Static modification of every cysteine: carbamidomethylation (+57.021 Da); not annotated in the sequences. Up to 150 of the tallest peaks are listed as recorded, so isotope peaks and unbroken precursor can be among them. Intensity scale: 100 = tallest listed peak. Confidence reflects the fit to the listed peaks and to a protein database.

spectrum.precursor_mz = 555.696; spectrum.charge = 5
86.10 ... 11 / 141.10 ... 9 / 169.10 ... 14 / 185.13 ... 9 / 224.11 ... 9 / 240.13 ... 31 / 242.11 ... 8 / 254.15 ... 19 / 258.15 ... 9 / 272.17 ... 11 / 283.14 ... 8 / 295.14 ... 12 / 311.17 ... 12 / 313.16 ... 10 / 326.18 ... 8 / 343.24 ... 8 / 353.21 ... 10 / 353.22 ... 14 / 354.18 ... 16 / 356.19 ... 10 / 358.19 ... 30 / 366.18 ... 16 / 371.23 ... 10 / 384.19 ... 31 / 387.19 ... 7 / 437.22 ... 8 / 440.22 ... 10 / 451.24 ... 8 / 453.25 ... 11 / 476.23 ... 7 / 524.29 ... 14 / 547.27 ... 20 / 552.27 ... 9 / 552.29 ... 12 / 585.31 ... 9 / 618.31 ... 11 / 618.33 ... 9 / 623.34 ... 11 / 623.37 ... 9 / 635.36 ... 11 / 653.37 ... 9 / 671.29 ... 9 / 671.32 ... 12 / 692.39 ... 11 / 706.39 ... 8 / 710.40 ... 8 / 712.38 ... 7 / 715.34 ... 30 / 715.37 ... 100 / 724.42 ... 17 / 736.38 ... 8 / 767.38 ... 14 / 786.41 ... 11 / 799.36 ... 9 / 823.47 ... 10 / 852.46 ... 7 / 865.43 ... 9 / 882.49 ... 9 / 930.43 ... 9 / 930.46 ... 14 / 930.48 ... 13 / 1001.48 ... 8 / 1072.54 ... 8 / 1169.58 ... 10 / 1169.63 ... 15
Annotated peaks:
y4: 476.23
y5 +A: 547.27
y6 +A: 618.31
y7 +P: 715.37
y7^2: 358.19
y8 +A: 786.41
y9^2 +S: 437.22
y10 +G: 930.46
y11 +A: 1001.48
y12 +A: 1072.54
y13 +P: 1169.58
b2 +LA: 185.13
b3 +S: 272.17
b4 +V: 371.23
b8: 653.37
b10 +AV: 823.47
y2-H2O: 258.15
y3-H2O: 387.19
b3-H2O: 254.15
b4-H2O: 353.22
b8-H2O: 635.36
b9-H2O: 706.39
a4: 343.24
precursor-NH3^5: 552.29
int. PA: 169.10
int. AAP: 240.13
int. PGS: 242.11
int. PAGGA: 354.18
int. PGSAA: 384.19
imm(L/I): 86.10
Best match: LASVPAGGAVAVSAAPGSAAPAAGSAPAAAEEK [high]
PTMs: none | Intensity explained: 55% | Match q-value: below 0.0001 | Protein match: Large ribosomal subunit protein P2 (RPLP2, P05387) | Organism: Homo sapiens

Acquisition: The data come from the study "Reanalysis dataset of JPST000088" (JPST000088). The sample is from Homo sapiens. The enzyme used for digestion was trypsin. Spectra from TripleTOF 5600.